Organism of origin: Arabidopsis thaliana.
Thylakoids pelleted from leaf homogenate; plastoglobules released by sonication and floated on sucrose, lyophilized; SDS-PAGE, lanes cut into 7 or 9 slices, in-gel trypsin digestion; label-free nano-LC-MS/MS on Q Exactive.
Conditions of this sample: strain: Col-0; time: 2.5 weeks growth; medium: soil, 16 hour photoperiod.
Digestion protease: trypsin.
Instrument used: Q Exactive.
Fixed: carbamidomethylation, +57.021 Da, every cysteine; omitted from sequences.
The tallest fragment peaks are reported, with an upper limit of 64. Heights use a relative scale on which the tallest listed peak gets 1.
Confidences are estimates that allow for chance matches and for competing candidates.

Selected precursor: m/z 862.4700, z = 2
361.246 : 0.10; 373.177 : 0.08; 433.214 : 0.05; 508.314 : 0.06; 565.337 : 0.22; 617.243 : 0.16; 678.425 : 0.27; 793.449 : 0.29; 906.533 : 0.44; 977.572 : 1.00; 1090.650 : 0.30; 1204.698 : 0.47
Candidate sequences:
1) GLSDFNLALDLGFLTK - very strong, 99%
Mods: none | Chemical formula: C80H126N18O24 | Mass error: +3.6 ppm | Share of listed intensity explained: 94% | Backbone bonds with an ion: 10 of 15 | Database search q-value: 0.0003 | Species: Arabidopsis thaliana | Residues the ladder does not order: G1-D4, L14-K16
What each peak is:
361.25,y3
373.18,b4
508.31,y4
565.34,y5
678.43,y6
793.45,y7
906.53,y8
977.57,y9
1090.65,y10
1204.70,y11